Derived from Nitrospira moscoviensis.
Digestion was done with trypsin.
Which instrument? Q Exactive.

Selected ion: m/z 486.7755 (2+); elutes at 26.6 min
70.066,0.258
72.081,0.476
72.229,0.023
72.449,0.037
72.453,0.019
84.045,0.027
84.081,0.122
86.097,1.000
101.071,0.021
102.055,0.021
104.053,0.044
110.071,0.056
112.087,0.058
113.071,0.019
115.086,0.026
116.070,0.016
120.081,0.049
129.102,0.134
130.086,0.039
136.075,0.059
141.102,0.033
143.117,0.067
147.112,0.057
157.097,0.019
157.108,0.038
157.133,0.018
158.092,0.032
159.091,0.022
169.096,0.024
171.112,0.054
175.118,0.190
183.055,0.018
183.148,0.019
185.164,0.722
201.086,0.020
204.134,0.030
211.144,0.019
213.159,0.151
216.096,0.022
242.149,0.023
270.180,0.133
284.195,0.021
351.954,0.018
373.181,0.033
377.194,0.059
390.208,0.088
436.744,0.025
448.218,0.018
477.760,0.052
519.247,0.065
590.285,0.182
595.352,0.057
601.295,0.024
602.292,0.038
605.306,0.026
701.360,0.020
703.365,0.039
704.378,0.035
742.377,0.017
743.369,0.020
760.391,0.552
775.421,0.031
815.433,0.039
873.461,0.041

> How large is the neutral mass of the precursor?
The neutral mass is 971.536 Da, from (m/z − 1.00728) × 2.

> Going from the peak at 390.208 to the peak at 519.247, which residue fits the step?
Subtraction gives 129.039, which matches the residue mass of glutamate (E) (129.043).

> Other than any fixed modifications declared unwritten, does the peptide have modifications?
None.

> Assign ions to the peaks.
175.118 [y1], 390.208 [y3], 519.247 [y4], 590.285 [y5], 703.365 [y6], 760.391 [y7], 213.159 [b2], 270.180 [b3], 157.108 [y1-H2O], 158.092 [y1-NH3], 373.181 [y3-NH3], 742.377 [y7-H2O], 743.369 [y7-NH3], 185.164 [a2], 143.117 [int IG-CO], 171.112 [int IG], 201.086 [int AE], 216.096 [int SQ], 242.149 [int GLA], 284.195 [int IGL], 72.081 [imm. V], 84.045 [imm. E-H2O], 86.097 [imm. L/I], 101.071 [imm. Q], 102.055 [imm. E], 112.087 [imm. R-NH3]

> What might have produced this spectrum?
VIGLAESQR
Assignment confidence: very high
Other candidates: none

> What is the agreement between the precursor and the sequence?
The expected m/z is 486.7773, making the error -3.6 ppm.

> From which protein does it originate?
Putative Heavy metal efflux system, membrane fusion protein (NITMOv2_2615, A0A0K2GDK0), residues 195 to 203.

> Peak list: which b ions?
b2 and b3.

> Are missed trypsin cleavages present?
None were missed.